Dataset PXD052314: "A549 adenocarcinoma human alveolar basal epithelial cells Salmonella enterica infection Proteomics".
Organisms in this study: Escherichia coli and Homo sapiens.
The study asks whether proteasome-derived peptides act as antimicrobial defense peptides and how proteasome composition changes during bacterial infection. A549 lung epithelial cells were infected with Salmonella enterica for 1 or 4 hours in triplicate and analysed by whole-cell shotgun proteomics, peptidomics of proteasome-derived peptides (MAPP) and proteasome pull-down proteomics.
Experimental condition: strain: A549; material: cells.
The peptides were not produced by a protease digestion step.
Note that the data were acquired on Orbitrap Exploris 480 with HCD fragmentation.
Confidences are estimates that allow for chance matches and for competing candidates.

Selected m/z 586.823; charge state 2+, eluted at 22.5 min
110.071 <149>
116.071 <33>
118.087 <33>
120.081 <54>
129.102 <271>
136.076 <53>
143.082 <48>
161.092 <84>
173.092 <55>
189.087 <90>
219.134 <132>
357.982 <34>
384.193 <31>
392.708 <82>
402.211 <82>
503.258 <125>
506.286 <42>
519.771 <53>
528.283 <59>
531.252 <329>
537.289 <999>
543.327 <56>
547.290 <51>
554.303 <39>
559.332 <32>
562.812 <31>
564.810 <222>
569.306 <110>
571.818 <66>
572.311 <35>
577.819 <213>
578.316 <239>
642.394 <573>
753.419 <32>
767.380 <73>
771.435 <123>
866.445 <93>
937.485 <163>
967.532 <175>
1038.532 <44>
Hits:
1. STGREPRVATV (prob. 99%)
Theoretical neutral mass: 1171.6309 Da | Bond coverage: 6 of 10 | Protein: Proteasome subunit beta type-10 (PSMB10, P40306) | Location: 108-118 | Protein's organism: Homo sapiens | Neutral mass: 1171.631 Da | Order not fixed by the main ion series: S1-T2, G3-R4, P6-R7, V8-A9
Identified fragments: {"118.087": "y1", "161.092": "a2", "173.092": "int AT", "189.087": "b2", "219.134": "y2", "392.708": "b7^2", "402.211": "b4", "503.258": "a5", "519.771": "b10-NH3^2", "528.283": "b10^2", "531.252": "b5", "577.819": "parent-H2O^2", "578.316": "parent-NH3^2", "642.394": "y6", "753.419": "y7-H2O", "767.380": "b7-NH3", "771.435": "y7", "866.445": "b8-NH3", "937.485": "b9-NH3", "967.532": "y9-NH3", "1038.532": "b10-NH3"}